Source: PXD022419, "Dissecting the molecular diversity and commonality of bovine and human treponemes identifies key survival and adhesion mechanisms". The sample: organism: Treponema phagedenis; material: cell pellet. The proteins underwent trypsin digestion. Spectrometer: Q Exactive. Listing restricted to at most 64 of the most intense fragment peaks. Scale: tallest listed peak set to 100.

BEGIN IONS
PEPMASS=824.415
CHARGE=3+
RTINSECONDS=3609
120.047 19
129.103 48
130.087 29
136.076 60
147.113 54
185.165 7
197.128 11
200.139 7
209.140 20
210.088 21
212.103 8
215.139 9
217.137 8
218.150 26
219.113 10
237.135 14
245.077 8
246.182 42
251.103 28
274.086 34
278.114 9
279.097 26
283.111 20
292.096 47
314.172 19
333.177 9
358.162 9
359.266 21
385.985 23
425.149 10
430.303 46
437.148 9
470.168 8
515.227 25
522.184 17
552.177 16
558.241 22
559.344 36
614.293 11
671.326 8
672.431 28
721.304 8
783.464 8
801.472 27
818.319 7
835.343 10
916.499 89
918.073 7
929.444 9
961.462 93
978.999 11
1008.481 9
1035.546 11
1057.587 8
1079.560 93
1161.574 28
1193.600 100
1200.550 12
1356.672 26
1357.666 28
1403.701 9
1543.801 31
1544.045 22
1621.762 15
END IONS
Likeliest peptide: DYVHVSDLAEAHVNALQYIDAK (90%)
PTMs: none | Chemical formula: C110H167N29O36 | Calculated monoisotopic mass: 2470.2129 Da | Explained intensity: 26% | Bonds covered: 10 of 21 | Neutral mass: 2470.223 Da | Residues the ladder does not order: D1-Y2, V3-H4, S6-L8, A9-A11, H12-V13, N14-A15, L16-I19
Identified fragments:
- 129.103: y1-H2O
- 130.087: y1-NH3
- 136.076: imm(Y)
- 147.113: y1
- 200.139: y2-H2O
- 218.150: y2
- 251.103: a2
- 279.097: b2
- 314.172: internal LAE
- 333.177: y3
- 515.227: b4
- 614.293: b5
- 929.444: b8
- 978.999: y18²⁺
- 1035.546: y9
- 1200.550: b11
- 1621.762: b15
Likely interfering peptide: GSM(ox)YNYDEIEALVK, charge 2, m/z 824.38; its peaks: y2 246.182, b3 292.096, y3 359.266, y4 430.303, y5 559.344, y6 672.431, y7 801.472, y8 916.499, y9 1079.560, y10 1193.600, y11 1356.672